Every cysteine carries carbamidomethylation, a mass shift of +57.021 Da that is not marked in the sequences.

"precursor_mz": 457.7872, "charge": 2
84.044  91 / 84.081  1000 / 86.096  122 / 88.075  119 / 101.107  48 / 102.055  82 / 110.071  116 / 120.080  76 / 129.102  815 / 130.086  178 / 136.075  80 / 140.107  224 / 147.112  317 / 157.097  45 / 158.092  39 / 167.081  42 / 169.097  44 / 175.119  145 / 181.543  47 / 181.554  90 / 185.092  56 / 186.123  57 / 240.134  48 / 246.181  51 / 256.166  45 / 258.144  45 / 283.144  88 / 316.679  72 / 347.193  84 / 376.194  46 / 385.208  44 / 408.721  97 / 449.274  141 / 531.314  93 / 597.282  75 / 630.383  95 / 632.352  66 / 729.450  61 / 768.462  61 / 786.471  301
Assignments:
84.081,K-NH3 immonium
129.102,y1-H2O
147.112,y1
786.471,y7
130.086,y1-NH3
449.274,p-NH3++
630.383,y5
531.314,y4
84.044,E-H2O immonium
347.193,y3
102.055,E immonium
729.450,y6
768.462,b7
186.123,b2
101.107,a1
256.166,int. GVV
258.144,y2-H2O
169.097,b2-NH3
385.208,int. K(+56.03)AE
Peptide: KGVVK(+56.03)AEK - 90%
Elemental formula: C41H75N11O12
Backbone bonds with an ion: 6 of 7

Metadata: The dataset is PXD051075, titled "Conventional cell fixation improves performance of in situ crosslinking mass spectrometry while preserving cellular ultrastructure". Organisms in this study: Escherichia coli and Homo sapiens. Conditions of this sample: strain: A549; material: cells; treatment: 4% formaldehyde fixation; dose: 1 mM labeling reagent; time: 30 min labeling; medium: Ham's F-12K with 10% FBS. Peptides were produced with trypsin as the protease. Acquisition details: instrument Orbitrap Eclipse, fragmentation HCD.